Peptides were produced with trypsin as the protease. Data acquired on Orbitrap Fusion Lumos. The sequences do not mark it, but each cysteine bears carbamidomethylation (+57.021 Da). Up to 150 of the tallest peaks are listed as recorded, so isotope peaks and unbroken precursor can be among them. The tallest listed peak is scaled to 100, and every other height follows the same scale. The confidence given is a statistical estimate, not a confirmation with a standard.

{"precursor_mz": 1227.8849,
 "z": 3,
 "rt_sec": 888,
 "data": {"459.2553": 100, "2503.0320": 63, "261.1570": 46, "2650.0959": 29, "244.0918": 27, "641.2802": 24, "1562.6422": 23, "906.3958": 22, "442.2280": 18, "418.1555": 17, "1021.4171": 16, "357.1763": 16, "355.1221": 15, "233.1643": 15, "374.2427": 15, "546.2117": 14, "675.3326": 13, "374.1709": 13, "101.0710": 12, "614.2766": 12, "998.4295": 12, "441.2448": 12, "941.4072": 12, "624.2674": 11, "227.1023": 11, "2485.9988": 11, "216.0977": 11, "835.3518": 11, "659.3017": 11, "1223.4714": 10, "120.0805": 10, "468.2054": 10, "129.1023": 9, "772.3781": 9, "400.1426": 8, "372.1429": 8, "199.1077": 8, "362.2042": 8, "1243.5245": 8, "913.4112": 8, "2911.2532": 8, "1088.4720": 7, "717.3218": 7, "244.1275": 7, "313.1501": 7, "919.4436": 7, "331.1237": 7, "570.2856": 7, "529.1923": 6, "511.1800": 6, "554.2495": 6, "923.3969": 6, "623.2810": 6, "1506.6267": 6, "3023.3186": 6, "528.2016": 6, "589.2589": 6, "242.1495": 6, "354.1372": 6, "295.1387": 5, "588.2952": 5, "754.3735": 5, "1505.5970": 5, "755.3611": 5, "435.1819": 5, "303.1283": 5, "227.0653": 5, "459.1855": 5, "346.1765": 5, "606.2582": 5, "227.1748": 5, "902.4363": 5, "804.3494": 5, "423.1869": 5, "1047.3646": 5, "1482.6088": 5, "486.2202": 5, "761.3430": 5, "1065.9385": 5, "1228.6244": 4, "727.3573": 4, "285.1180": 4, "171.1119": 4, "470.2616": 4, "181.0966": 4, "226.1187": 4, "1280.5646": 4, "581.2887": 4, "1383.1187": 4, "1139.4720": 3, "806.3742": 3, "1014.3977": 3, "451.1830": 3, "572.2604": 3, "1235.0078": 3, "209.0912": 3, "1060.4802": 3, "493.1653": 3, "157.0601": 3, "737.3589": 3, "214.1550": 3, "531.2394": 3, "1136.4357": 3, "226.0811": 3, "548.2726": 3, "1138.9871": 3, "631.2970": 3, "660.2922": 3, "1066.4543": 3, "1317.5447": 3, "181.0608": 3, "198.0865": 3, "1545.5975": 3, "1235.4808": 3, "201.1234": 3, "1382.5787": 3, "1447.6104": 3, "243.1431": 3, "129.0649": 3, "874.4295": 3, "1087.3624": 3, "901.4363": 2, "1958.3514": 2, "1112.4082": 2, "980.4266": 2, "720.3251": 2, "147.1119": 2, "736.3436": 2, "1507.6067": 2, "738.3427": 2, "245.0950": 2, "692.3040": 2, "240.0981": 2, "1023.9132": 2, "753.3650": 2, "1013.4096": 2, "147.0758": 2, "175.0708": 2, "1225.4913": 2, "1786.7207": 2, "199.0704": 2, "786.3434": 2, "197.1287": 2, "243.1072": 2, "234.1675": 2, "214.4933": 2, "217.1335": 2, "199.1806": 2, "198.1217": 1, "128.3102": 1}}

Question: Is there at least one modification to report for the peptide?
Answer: No.

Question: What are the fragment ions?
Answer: 147.1119 -> y1 | 261.1570 -> y2 | 362.2042 -> y3 | 459.2553 -> y4 | 588.2952 -> y5 | 675.3326 -> y6 | 835.3518 -> y7 | 906.3958 -> y8 | 1021.4171 -> y9 | 1136.4357 -> y10 | 1223.4714 -> y11 | 1505.5970 -> y14 | 1562.6422 -> y15 | 1786.7207 -> y17 | 1138.9871 -> y21^2 | 2503.0320 -> y23 | 2650.0959 -> y24 | 3023.3186 -> y27 | 175.0708 -> b2 | 303.1283 -> b3 | 418.1555 -> b4 | 546.2117 -> b5 | 659.3017 -> b6 | 772.3781 -> b7 | 919.4436 -> b8 | 129.1023 -> y1-H2O | 243.1431 -> y2-H2O | 244.1275 -> y2-NH3 | 441.2448 -> y4-H2O | 442.2280 -> y4-NH3 | 570.2856 -> y5-H2O | 1545.5975 -> y15-NH3 | 1013.4096 -> y19-NH3^2 | 2485.9988 -> y23-NH3 | 1243.5245 -> y23-NH3^2 | 157.0601 -> b2-H2O | 285.1180 -> b3-H2O | 400.1426 -> b4-H2O | 528.2016 -> b5-H2O | 529.1923 -> b5-NH3 | 641.2802 -> b6-H2O | 754.3735 -> b7-H2O | 755.3611 -> b7-NH3 | 901.4363 -> b8-H2O | 902.4363 -> b8-NH3 | 147.0758 -> a2 | 631.2970 -> a6 | 171.1119 -> int. PT-CO | 181.0966 -> int. PT-H2O | 198.0865 -> int. SQ-H2O | 199.1077 -> int. PT | 199.1806 -> int. LL-CO | 209.0912 -> int. PE-H2O | 214.1550 -> int. QL-CO | 216.0977 -> int. SQ | 227.1023 -> int. PE | 227.1748 -> int. LL | 242.1495 -> int. QL | 244.0918 -> int. QD | 295.1387 -> int. PTN-H2O | 313.1501 -> int. PTN | 331.1237 -> int. SQD | 357.1763 -> int. DQL | 374.1709 -> int. FPE | 374.2427 -> int. LLF | 470.2616 -> int. DQLL | 589.2589 -> int. PEFSQ | 101.0710 -> imm(Q) | 120.0805 -> imm(F) | 245.0950 -> int. QD iso1

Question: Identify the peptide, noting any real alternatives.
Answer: SSQDQLLFLFPEFSQQSHGPGQSDDACSEPTNK
Confidence in the match: 0.99

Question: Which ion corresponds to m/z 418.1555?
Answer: The identity of the m/z 418.1555 peak is b4: the first 4 residues (SSQD), charge 1+.

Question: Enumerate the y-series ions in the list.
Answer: y1, y2, y3, y4, y5, y6, y7, y8, y9, y10, y11, y14, y15, y17, y21, y23, y24 and y27.

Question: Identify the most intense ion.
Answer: At m/z 459.2553 the ion is y4, which denotes the last 4 residues (PTNK), charge 1+.